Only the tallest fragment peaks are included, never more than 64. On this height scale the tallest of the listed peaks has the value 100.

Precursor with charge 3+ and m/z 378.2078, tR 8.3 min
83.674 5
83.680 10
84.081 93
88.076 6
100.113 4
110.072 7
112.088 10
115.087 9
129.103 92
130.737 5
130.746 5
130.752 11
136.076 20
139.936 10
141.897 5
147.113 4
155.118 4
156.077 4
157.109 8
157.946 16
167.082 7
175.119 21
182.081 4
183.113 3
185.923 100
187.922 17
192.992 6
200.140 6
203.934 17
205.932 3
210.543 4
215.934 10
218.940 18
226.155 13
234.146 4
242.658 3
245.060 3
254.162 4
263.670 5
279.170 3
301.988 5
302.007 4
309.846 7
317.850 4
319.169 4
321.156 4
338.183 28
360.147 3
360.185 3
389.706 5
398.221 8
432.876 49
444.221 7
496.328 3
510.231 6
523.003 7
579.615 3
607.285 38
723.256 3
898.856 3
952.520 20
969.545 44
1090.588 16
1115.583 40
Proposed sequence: RRGRPGDRY
Match probability: 0.90
Molecular formula: C46H77N21O13
Error: +0.5 ppm
Protein match: Heterogeneous nuclear ribonucleoprotein K (HNRNPK, P61978)
Residues: 325-333
Observed mass: 1131.602 Da
Stretches of unproven order: G3-R4, G6-D7
Ions assigned:
ion	m/z
y1	182.081
y2	338.183
y4	510.231
y5	607.285
b2^2	157.109
b4^2	263.670
b7^2	398.221
y2-NH3	321.156
b7-NH3^2	389.706
imm(R-NH3)	112.088
imm(Y)	136.076

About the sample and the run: This one is from Homo sapiens. Sample conditions: material: leukemic blasts; clinical group: acute myeloid leukemia; extract: MHC class I peptides. The workflow contained no protease digestion step. Note that the instrument was Q Exactive HF.